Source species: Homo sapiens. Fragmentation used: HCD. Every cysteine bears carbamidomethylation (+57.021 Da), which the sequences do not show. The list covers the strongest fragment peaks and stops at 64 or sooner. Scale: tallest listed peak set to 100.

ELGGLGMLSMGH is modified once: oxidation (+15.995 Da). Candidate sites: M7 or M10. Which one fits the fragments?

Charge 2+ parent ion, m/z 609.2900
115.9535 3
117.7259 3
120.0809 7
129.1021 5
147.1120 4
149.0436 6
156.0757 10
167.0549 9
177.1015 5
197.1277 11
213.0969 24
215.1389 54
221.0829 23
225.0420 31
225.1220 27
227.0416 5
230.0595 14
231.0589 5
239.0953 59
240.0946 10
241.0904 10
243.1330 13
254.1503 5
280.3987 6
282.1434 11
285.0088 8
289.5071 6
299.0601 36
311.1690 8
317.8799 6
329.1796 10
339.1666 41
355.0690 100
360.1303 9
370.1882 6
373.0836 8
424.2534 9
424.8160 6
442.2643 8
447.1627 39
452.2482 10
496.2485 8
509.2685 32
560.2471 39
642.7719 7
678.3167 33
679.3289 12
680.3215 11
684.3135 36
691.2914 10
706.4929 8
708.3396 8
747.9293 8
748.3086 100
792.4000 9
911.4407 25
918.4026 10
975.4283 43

The site turns out to be M10: ELGGLGMLSM[Oxidation]GH. The fragment evidence, y3 at 360.1303, y4 at 447.1627 and y5 at 560.2471, agrees with M10 but not with M7.

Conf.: 0.90
Identified fragments: 156.0757 y1, 213.0969 y2, 360.1303 y3, 447.1627 y4, 560.2471 y5, 691.2914 y6, 748.3086 y7, 918.4026 y9, 975.4283 y10, 243.1330 b2, 496.2485 y5-CH4SO, 684.3135 y7-CH4SO, 911.4407 y10-CH4SO, 225.1220 b2-H2O, 282.1434 b3-H2O, 339.1666 b4-H2O, 452.2482 b5-H2O, 509.2685 b6-H2O, 215.1389 a2